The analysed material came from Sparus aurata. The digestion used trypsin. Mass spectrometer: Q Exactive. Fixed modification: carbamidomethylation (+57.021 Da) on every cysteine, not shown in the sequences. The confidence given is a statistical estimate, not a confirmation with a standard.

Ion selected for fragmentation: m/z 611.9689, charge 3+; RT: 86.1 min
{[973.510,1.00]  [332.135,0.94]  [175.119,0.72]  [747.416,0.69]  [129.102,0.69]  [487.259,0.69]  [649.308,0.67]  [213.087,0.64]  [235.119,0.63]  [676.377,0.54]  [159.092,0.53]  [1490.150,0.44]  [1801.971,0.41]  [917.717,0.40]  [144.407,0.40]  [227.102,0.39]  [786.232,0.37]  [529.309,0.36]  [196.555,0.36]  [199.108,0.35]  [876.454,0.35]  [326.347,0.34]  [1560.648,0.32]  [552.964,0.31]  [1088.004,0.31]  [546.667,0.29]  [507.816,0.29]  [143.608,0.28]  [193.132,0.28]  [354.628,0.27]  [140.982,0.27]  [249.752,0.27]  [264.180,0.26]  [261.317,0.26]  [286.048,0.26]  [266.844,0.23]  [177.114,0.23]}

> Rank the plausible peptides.
HPDLWPDPEAFKPER
Posterior probability: 99%
Alternatives: none

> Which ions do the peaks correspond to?
175.119: y1 +R
529.309: y4 +KPE
676.377: y5 +F
747.416: y6 +A
876.454: y7 +E
973.510: y8 +P
487.259: y8++
235.119: b2 +HP
649.308: b5 +DLW
332.135: b3-H2O
199.108: int(PE-CO)
213.087: int(PD)
227.102: int(PE)
159.092: imm W

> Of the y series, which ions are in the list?
y1, y4, y5, y6, y7 and y8.

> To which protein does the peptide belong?
Cytochrome P450 3A (LOC115579252, A0A671TVE8), residues 407 to 421.

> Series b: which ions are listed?
b2 and b5.

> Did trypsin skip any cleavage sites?
None.